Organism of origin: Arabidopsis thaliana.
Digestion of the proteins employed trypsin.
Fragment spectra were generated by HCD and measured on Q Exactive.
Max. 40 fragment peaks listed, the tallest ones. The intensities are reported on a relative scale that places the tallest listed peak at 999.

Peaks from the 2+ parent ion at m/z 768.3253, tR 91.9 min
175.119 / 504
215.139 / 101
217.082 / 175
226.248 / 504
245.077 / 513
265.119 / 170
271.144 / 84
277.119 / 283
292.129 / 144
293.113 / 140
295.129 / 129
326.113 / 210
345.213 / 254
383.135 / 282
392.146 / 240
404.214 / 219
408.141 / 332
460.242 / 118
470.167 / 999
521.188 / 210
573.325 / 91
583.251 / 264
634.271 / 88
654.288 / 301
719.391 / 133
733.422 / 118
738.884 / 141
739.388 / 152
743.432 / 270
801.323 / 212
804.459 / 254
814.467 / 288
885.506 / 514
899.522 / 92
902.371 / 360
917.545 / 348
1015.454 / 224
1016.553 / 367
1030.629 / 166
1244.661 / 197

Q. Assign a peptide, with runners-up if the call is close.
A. DEFELTM(+15.99)ALSGC(+47.98)R (confidence 0.90)

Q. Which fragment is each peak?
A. y1 175.119, internal LT 215.139, a2 217.082, b2 245.077, internal EF 277.119, y2 326.113, y3 383.135, b3 392.146, y4 470.167, b4 521.188, y5 583.251, b5 634.271, y6 654.288, y7 801.323, y8 902.371, y9 1015.454

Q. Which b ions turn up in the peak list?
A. b2, b3, b4 and b5.

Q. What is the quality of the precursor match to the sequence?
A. Theory gives m/z 768.3213; the error is then +5.3 ppm.

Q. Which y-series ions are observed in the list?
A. y1, y2, y3, y4, y5, y6, y7, y8 and y9.